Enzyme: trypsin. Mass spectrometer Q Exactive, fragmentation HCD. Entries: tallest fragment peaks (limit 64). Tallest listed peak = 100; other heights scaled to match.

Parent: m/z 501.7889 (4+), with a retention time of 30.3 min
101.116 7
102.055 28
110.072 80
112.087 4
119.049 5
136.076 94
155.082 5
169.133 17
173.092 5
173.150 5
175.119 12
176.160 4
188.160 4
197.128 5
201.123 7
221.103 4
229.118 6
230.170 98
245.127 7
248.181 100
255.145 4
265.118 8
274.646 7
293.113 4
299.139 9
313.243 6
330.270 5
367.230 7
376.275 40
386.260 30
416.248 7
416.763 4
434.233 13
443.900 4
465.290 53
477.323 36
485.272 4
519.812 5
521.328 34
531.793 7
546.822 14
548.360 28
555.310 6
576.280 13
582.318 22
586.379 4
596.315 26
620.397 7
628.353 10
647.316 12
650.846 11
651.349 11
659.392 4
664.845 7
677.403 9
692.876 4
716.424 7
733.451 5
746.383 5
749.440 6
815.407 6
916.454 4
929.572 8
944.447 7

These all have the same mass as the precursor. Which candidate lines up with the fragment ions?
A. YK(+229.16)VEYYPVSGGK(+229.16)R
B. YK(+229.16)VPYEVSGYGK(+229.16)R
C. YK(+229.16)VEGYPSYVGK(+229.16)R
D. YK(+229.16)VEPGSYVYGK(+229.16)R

Choice A, YK(+229.16)VEYYPVSGGK(+229.16)R. In terms of matched b and y ions, the counts are 12 for A, 4 for B, 7 for C and 6 for D.

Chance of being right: 0.99
Peak labels: 102.055 (imm. E) | 112.087 (imm. R-NH3) | 136.076 (imm. Y) | 175.119 (y1) | 230.170 (tag ion) | 367.230 (y5²⁺) | 416.763 (y6²⁺) | 465.290 (y7²⁺) | 521.328 (b2) | 546.822 (y8²⁺) | 586.379 (internal K(+229.16)VE) | 620.397 (b3) | 628.353 (y9²⁺) | 692.876 (y10²⁺) | 716.424 (y5-NH3) | 733.451 (y5) | 749.440 (b4) | 929.572 (y7)